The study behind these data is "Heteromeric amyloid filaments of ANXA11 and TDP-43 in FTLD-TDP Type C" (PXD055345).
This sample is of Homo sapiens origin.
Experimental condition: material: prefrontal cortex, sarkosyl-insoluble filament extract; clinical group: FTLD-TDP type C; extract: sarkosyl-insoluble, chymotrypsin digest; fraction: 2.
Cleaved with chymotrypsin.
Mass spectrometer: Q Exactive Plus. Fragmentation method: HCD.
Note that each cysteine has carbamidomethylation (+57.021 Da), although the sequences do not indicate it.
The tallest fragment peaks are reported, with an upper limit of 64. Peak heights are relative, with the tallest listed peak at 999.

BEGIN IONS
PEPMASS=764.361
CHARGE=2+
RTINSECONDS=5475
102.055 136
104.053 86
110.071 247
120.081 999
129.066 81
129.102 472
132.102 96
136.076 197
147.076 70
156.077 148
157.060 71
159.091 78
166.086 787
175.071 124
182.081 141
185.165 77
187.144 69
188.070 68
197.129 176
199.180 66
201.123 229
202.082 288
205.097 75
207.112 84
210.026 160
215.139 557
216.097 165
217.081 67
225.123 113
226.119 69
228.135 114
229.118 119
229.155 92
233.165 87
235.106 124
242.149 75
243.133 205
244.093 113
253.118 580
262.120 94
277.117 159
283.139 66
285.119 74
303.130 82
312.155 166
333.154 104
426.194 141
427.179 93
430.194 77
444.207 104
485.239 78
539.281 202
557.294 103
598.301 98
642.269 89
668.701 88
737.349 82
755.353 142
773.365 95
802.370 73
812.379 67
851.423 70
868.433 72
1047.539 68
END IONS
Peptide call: EISNLDTLTNSSSF - 99%
Elemental formula: C64H102N16O27 | Theoretical neutral mass: 1526.7100 Da | Bonds covered: 8 of 13 | Organism: Homo sapiens | Neutral mass: 1526.707 Da | Order not fixed by the main ion series: E1-I2, S3-N4, D6-T7, T9-N10
Ion assignments: 102.055 is a1 | 120.081 is F immonium | 147.076 is internal-SS-CO | 157.060 is internal-SS-H2O | 166.086 is y1 | 175.071 is internal-SS | 201.123 is internal-IS | 202.082 is internal-SN | 215.139 is a2 | 216.097 is internal-TN | 217.081 is internal-DT | 225.123 is b2-H2O | 228.135 is internal-NL | 229.118 is internal-LD | 235.106 is y2-H2O | 243.133 is b2 | 253.118 is y2 | 285.119 is internal-TNS-H2O | 303.130 is internal-TNS | 312.155 is b3-H2O | 426.194 is b4-H2O | 427.179 is y4 | 430.194 is internal-SNLD | 444.207 is b4 | 539.281 is b5-H2O | 557.294 is b5 | 642.269 is y6 | 737.349 is y7-H2O | 755.353 is y7 | 773.365 is b7 | 868.433 is b8-H2O